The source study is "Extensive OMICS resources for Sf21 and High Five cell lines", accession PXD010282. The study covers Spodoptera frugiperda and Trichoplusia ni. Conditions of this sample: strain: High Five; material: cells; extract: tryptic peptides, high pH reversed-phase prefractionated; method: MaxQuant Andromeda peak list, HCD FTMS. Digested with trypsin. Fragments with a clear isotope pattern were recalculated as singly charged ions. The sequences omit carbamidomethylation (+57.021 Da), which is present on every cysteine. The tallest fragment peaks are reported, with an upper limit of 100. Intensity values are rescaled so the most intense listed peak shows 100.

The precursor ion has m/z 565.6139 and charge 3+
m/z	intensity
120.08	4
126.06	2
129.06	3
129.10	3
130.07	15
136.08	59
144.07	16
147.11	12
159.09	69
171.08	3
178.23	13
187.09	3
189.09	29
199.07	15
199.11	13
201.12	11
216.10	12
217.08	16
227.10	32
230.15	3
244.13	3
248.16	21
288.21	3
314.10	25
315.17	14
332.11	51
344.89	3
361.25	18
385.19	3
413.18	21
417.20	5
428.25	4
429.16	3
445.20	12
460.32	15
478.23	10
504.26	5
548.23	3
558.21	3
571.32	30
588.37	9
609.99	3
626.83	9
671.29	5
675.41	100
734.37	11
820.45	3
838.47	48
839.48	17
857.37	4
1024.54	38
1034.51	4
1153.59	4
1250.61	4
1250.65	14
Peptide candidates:
1. DTDLPEWYSQVITK	very strong
Modified residues: none
Formula: C77H115N17O26
Calculated mass: 1693.8199 Da
Share of listed intensity explained: 80%
Bonds covered: 12 of 13
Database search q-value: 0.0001
Peaks accounted for: 675.41 = y6 | 159.09 = immonium W | 136.08 = immonium Y | 332.11 = b3 | 838.47 = y7 | 1024.54 = y8 | 227.10 = int PE | 189.09 = a2 | 314.10 = b3-H2O | 413.18 = int PEW | 248.16 = y2 | 361.25 = y3 | 217.08 = b2 | 460.32 = y4 | 199.07 = b2-H2O | 1250.65 = y10 | 315.17 = int SQV | 199.11 = int PE-CO | 445.20 = b4 | 147.11 = y1 | 216.10 = int SQ | 478.23 = int YSQV | 588.37 = y5 | 417.20 = a4 | 504.26 = y8-NH3++ | 671.29 = b6 | 857.37 = b7 | 1153.59 = y9 | 428.25 = int SQVI | 230.15 = y2-H2O | 820.45 = y7-H2O | 129.10 = y1-H2O